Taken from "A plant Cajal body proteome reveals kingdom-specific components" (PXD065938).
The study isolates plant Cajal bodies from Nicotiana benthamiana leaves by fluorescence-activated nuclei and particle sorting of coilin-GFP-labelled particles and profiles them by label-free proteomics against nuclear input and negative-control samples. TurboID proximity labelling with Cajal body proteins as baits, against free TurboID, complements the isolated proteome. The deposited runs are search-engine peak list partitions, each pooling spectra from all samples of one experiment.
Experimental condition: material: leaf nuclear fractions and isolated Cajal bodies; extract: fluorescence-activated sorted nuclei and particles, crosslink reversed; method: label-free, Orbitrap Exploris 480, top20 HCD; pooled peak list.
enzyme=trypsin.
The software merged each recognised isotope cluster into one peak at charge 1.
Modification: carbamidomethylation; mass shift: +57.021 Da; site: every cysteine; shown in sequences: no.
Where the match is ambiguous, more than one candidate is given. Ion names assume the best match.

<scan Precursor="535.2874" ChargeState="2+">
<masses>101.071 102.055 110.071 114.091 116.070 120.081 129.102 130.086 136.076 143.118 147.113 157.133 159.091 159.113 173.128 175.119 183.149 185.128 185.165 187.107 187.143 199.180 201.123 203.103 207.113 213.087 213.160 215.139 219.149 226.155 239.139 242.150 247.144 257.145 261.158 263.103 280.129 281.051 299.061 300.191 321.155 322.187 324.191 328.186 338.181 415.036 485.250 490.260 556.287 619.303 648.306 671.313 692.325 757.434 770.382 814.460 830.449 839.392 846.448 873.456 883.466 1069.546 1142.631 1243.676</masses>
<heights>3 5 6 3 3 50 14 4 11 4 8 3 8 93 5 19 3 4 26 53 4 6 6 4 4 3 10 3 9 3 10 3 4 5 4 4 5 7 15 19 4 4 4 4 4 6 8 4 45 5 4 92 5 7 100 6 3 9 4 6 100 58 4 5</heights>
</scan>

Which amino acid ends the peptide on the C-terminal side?
Arginine [R].

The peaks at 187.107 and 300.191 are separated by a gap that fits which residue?
The separation is 113.084, consistent with leucine or isoleucine (L/I) at residue mass 113.084.

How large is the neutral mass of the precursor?
1068.560 Da, i.e. (m/z − 1.00728) × 2.

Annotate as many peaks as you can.
y1 +R	175.119
y2 +Y	338.181
y3 +F	485.250
y4 +A	556.287
y5 +D	671.313
y6 +V	770.382
y7 +I	883.466
b2 +SV	187.107
b3 +I	300.191
y2-NH3	321.155
a2	159.113
int(VI-CO)	185.165
int(VI)	213.160
int(IVD)	328.186
immonium F	120.081
immonium Y	136.076

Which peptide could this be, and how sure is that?
* SVIVDAFYR | 99%